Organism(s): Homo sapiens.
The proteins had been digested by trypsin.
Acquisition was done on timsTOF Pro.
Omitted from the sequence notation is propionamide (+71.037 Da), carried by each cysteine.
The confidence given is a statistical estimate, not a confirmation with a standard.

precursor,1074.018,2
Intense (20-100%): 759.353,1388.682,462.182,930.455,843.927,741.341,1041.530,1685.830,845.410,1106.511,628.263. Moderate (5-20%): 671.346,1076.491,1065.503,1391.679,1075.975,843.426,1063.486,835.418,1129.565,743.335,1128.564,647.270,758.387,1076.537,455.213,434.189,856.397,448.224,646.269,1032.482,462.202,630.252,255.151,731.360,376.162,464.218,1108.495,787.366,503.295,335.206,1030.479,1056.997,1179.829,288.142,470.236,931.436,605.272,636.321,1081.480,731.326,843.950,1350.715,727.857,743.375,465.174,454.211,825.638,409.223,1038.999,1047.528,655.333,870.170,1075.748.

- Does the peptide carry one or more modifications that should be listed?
  No, nothing to report.

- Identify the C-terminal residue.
  Arginine, written R.

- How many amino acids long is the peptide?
  Number of residues: 19.

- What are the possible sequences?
  1) CICPSLPYSPVSSPQSSPR - 0.99

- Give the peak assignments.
  671.35 (y6), 758.39 (y7), 845.41 (y8), 1041.53 (y10), 1128.56 (y11), 1388.68 (y13), 1685.83 (y16), 843.43 (y16++), 930.46 (y17++), 288.14 (b2), 462.18 (b3), 646.27 (b5), 759.35 (b6), 856.40 (b7), 1106.51 (b9), 628.26 (b5-H2O), 741.34 (b6-H2O), 434.19 (a3), 731.36 (a6), 1065.50 (parent-NH3++), 1129.57 (y11 M+1)

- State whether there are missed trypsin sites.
  There are none.